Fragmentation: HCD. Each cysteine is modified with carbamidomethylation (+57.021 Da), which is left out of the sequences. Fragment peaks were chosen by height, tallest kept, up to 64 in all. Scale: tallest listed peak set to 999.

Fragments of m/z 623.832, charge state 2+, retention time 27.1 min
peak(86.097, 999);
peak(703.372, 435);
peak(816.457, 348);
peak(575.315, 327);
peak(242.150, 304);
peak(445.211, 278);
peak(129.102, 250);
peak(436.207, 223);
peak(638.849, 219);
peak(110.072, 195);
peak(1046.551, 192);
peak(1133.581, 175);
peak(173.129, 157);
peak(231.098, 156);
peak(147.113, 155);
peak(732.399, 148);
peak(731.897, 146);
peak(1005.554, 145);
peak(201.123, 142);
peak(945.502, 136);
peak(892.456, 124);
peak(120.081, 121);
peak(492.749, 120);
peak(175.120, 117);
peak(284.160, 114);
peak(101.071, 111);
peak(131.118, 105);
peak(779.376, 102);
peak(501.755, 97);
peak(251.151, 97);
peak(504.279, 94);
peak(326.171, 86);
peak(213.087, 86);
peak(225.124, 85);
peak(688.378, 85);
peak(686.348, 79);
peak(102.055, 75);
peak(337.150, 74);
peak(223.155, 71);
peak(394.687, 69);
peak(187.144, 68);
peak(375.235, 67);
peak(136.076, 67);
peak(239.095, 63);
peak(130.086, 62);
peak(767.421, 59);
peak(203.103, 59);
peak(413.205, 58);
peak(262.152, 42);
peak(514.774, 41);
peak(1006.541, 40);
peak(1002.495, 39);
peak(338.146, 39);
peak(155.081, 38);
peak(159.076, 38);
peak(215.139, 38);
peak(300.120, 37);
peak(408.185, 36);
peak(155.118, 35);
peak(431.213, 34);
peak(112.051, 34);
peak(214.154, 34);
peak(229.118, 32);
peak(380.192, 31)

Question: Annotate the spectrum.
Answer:
y1 +R	175.120
y2 +S	262.152
y3 +L	375.235
y4 +E	504.279
y5 +A	575.315
y6 +Q	703.372
y7 +L	816.457
y8 +E	945.502
y9 +T	1046.551
y10 +S	1133.581
b2 +LS	201.123
b4 +TE	431.213
y6-NH3	686.348
y9-H2O++	514.774
b3-H2O	284.160
b4-H2O	413.205
a2	173.129
int(TE-CO)	203.103
int(TE-H2O)	213.087
int(LQ-CO)	214.154
int(TE)	231.098
int(LQ)	242.150
immonium L/I	86.097
immonium Q	101.071
immonium E	102.055

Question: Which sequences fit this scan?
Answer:
- LSTELQAELSR (99%)

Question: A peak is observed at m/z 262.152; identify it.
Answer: At m/z 262.152 the ion is y2, which denotes the last 2 residues (SR), charge 1+.

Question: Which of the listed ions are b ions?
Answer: b2 and b4.

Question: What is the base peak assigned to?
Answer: Identity of m/z 86.097: immonium L/I - the immonium ion of leucine or isoleucine.